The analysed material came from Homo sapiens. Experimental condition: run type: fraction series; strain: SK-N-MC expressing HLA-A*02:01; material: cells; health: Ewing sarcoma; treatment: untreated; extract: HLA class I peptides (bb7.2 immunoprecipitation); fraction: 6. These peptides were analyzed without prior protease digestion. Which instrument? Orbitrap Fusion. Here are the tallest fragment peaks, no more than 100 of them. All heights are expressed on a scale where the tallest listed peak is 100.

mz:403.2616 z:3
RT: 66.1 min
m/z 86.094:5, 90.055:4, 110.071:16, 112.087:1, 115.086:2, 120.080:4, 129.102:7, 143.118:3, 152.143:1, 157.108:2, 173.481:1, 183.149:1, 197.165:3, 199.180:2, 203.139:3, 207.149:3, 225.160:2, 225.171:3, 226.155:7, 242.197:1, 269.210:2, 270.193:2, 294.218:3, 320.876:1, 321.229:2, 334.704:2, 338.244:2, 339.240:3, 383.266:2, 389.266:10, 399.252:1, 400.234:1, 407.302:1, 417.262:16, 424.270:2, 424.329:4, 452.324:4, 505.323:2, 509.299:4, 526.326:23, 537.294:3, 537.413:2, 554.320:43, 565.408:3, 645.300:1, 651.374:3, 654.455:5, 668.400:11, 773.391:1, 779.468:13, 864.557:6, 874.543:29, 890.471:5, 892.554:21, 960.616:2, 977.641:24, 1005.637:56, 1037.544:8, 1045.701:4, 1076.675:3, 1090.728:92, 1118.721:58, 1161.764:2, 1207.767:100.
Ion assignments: 90.055 is y_1 +A, 203.139 is y_2 +I, 654.455 is y_6, 270.193 is b_2 +RL, 417.262 is b_3 +F, 554.320 is b_4 +H, 651.374 is b_5 +P, 779.468 is b_6 +K, 892.554 is b_7 +L, 1005.637 is b_8 +I, 1118.721 is b_9 +I, 399.252 is b_3-H2O, 400.234 is b_3-NH3, 537.294 is b_4-NH3, 874.543 is b_7-H2O, 242.197 is a_2, 389.266 is a_3, 526.326 is a_4, 864.557 is a_7, 977.641 is a_8, 1090.728 is a_9, 1207.767 is precursor, 226.155 is int PK, 339.240 is int PKL, 452.324 is int PKLI, 565.408 is int PKLII, 110.071 is immonium H, 112.087 is immonium R-NH3, 120.080 is immonium F
Possible peptides:
1. RLFHPKLIIA, secure, 99%
Chemical formula: C59H98N16O11
Matched intensity: 85%
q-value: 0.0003
Protein: Serine hydroxymethyltransferase, cytosolic (SHMT1, P34896)
Position in protein: 191-200
Organism: Homo sapiens
Observed mass: 1206.763 Da
Order not shown by the fragments: R1-L2